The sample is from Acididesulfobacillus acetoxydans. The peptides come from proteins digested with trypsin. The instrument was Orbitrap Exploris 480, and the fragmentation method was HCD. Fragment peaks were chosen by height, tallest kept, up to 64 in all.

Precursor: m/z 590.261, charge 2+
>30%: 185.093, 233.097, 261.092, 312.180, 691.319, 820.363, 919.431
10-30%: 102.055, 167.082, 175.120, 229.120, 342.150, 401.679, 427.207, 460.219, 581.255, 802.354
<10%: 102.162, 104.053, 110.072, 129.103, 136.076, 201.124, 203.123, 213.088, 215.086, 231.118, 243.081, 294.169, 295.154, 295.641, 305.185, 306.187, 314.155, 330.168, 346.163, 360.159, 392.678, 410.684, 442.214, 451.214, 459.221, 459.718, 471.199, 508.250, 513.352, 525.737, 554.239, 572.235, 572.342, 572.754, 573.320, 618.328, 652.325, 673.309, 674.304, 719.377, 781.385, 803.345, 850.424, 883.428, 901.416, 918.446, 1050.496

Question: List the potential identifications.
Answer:
  EMVETYDHR [99%]

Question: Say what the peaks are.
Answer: y2 = 312.180; y6 = 820.363; y5 = 691.319; a2 = 233.097; y7 = 919.431; b2 = 261.092; y6-H2O = 802.354; y1 = 175.120; y7^2+ = 460.219; internal-VE = 229.120; prec-H2O^2+ = 581.255; b3-H2O = 342.150; y6-H2O^2+ = 401.679; y3 = 427.207; a1 = 102.055; b2-H2O = 243.081; internal-VE-CO = 201.124; y5^2+ = 346.163; internal-MV-CO = 203.123; y6^2+ = 410.684; b3 = 360.159; immonium H = 110.072; y8^2+ = 525.737; y7-H2O = 901.416; immonium M = 104.053; y7-H2O^2+ = 451.214; y5-H2O = 673.309; internal-VET = 330.168; y2-H2O = 294.169; internal-MV = 231.118; immonium Y = 136.076; y4^2+ = 295.641; y2-NH3 = 295.154

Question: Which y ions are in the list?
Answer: y1, y2, y3, y4, y5, y6, y7 and y8.

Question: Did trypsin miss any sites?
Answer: No site was missed.